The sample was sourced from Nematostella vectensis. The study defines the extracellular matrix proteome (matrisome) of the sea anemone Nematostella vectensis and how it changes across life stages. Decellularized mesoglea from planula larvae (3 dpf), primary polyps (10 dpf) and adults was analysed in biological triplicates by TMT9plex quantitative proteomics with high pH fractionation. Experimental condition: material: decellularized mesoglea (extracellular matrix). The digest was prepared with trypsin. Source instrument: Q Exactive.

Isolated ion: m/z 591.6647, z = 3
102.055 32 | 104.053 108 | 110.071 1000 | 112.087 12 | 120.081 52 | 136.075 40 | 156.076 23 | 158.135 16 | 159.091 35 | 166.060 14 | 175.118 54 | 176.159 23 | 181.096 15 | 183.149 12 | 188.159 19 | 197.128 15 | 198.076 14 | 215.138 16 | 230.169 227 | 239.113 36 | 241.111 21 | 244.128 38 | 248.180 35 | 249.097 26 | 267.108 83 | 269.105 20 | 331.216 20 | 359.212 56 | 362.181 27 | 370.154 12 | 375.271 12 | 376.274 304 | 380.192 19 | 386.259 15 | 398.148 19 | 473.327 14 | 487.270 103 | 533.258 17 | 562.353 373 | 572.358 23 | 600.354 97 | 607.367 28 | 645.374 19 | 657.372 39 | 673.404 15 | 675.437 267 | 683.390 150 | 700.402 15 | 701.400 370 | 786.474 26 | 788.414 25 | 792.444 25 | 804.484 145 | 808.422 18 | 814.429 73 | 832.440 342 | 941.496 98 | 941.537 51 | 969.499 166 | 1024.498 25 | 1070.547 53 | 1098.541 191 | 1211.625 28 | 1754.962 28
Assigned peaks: 376.274 [y1 +K(tmt)], 562.353 [y2 +W], 675.437 [y3 +L], 804.484 [y4 +E], 941.537 [y5 +H], 359.212 [b1 +(tmt)-E], 487.270 [b2 +Q], 600.354 [b3 +I], 701.400 [b4 +T], 832.440 [b5 +M], 969.499 [b6 +H], 1098.541 [b7 +E], 1211.625 [b8 +L], 786.474 [y4-H2O], 683.390 [b4-H2O], 814.429 [b5-H2O], 331.216 [a1], 572.358 [a3], 673.404 [a4], 1070.547 [a7], 197.128 [IT-H2O internal], 215.138 [IT internal], 239.113 [HE-CO internal], 241.111 [MH-CO internal], 249.097 [HE-H2O internal], 267.108 [HE internal], 269.105 [MH internal], 362.181 [HEL-H2O internal], 370.154 [TMH internal], 380.192 [HEL internal], 398.148 [MHE internal], 102.055 [imm. E], 104.053 [imm. M], 110.071 [imm. H], 159.091 [imm. W], 230.169 [intact tag]
Ranked matches:
  (tmt)-EQITMHELWK(tmt): 99%
Modifications: a TMT 6/10/11-plex tag on the N-terminus and a TMT 6/10/11-plex tag on K10 | Molecular formula: C75[13C]8H131N17[15N]2O21S | Calculated monoisotopic mass: 1771.9697 Da | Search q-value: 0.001 | Organism: Nematostella vectensis | Order not shown by the fragments: none